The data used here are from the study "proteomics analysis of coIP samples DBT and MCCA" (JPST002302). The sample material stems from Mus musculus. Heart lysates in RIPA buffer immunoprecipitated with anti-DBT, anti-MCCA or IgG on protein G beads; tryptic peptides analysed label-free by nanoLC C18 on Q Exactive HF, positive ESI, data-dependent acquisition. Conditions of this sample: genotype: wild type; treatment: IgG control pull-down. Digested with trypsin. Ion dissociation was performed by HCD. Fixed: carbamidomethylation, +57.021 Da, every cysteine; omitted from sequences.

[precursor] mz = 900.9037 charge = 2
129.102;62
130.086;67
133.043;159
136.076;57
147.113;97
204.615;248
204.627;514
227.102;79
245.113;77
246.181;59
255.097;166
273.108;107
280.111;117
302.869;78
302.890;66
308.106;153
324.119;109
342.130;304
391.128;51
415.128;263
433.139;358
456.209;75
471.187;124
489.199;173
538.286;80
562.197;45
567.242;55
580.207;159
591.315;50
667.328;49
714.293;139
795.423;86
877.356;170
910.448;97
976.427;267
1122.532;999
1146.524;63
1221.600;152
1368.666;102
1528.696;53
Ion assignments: {"147.113": "y1 +K", "246.181": "y2 +V", "538.286": "y4 +EY", "667.328": "y5 +E", "795.423": "y6 +K", "910.448": "y7 +D", "1122.532": "y9 +PD", "1221.600": "y10 +V", "1368.666": "y11 +F", "1528.696": "y12 +C", "273.108": "b2 +(ac)-TE", "433.139": "b3 +C", "580.207": "b4 +F", "129.102": "y1-H2O", "130.086": "y1-NH3", "255.097": "b2-H2O", "415.128": "b3-H2O", "562.197": "b4-H2O", "245.113": "a2", "280.111": "int. CF-CO", "308.106": "int. CF", "456.209": "int. PDDK", "714.293": "int. PDDKEE", "133.043": "imm C(cam)", "136.076": "imm Y"}
Best hit: (ac)-TECFVPDDKEEYVK (85%); alternatively another sequence or form (15%)
Elemental formula: C79H117N17O29S
Calculated monoisotopic mass: 1799.7924 Da
Precursor error: +0.3 ppm
Intensity explained: 62%
Bond coverage: 10 of 13
Source protein: Myosin-6 (Myh6, Q02566)
Protein positions: 35-48
Protein's organism: Mus musculus
Neutral mass: 1799.793 Da
Order not shown by the fragments: T1-E2, P6-D7, E11-Y12